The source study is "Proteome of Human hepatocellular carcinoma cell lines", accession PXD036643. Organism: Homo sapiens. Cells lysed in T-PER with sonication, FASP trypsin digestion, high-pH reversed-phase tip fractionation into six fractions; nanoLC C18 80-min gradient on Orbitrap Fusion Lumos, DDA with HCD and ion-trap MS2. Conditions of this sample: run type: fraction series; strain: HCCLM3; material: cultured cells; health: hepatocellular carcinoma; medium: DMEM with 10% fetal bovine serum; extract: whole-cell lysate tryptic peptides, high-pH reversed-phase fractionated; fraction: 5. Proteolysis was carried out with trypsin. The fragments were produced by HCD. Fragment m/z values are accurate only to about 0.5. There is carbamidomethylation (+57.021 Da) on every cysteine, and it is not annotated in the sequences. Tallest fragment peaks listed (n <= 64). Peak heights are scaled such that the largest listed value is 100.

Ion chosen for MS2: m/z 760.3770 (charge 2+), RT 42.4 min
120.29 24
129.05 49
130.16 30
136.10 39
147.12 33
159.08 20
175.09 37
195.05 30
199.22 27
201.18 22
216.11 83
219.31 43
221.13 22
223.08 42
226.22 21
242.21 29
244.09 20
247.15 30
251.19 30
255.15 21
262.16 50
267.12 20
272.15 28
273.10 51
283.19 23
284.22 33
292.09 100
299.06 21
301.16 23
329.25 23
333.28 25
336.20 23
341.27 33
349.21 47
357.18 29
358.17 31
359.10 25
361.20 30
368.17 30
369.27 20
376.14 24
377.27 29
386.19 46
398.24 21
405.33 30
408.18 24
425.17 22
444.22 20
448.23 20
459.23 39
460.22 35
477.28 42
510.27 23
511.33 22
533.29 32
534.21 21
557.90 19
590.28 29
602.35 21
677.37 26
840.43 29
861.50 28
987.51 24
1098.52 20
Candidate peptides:
  PGHLQFYSLQSDK (confidence 0.99)
Modifications: none | Molecular formula: C69H102N18O21 | Calculated mass: 1518.7467 Da | Error: -4.8 ppm | Share of listed intensity explained: 30% | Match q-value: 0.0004 | Organism: Homo sapiens | Stretches of unproven order: P1-H3
What each peak is: 147.12 = y1 +K; 262.16 = y2 +D; 349.21 = y3 +S; 477.28 = y4 +Q; 590.28 = y5 +L; 677.37 = y6 +S; 840.43 = y7 +Y; 987.51 = y8 +F; 292.09 = b3 +PGH; 405.33 = b4 +L; 533.29 = b5 +Q; 129.05 = y1-H2O; 1098.52 = y9-NH3; 377.27 = a4; 136.10 = Imm-Y